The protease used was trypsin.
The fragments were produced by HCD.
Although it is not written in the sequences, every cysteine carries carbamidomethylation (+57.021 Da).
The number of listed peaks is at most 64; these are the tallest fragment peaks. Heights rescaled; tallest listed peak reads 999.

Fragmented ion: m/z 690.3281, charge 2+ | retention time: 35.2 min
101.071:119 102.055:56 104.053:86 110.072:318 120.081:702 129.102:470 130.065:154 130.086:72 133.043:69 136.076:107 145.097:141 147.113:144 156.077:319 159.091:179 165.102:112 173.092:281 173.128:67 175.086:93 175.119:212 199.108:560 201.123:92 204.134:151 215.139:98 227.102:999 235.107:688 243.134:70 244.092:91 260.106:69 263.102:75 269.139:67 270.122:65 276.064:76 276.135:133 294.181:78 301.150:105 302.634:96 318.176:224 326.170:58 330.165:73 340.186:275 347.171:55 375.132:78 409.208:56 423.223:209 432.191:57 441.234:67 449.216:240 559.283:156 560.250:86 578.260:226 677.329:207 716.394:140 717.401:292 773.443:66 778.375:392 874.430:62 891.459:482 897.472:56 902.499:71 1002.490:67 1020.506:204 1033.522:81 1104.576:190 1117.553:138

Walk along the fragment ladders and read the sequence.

The precursor sits at m/z 690.3281 with charge 2+, so the neutral mass is 1378.642 Da.

y ladder, starting at 19.018 for water plus a proton, read from the C-terminus:
y1 147.113: +128.095 = K
y2 204.134: +57.021 = G
y3 318.176: +114.042 = N
y4 449.216: +131.040 = M
y5 578.260: +129.044 = E
y6 677.329: +99.069 = V
y7 778.375: +101.046 = T
y8 891.459: +113.084 = L/I
y9 1020.506: +129.047 = E
y10 1117.553: +97.047 = P
Delta mass, final y ion to intact peptide (MH+): 262.10 = possibly D + F, or M + M

Combined: [262.10]PELTVEMNGK. These steps give only the mass of each gap. Each L may be isoleucine.

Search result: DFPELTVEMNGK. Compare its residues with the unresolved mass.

262.10 = DF (calculated 262.095)
Calculated mass 1378.644 Da; observed 1378.642 Da.

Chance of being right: 0.99
Labelled peaks: y1 at 147.113 | y2 at 204.134 | y3 at 318.176 | y4 at 449.216 | y5 at 578.260 | y6 at 677.329 | y7 at 778.375 | y8 at 891.459 | y9 at 1020.506 | y10 at 1117.553 | y10++ at 559.283 | b2 at 263.102 | y1-H2O at 129.102 | y1-NH3 at 130.086 | y3-NH3 at 301.150 | y4-NH3 at 432.191 | y5-H2O at 560.250 | y6-H2O++ at 330.165 | y8-NH3 at 874.430 | y9-H2O at 1002.490 | a2 at 235.107 | TV-CO internal at 173.128 | PE-CO internal at 199.108 | TV internal at 201.123 | LT internal at 215.139 | PE internal at 227.102 | EL internal at 243.134 | PEL internal at 340.186 | EMN internal at 375.132 | PELT internal at 441.234 | immonium E at 102.055 | immonium M at 104.053 | immonium F at 120.081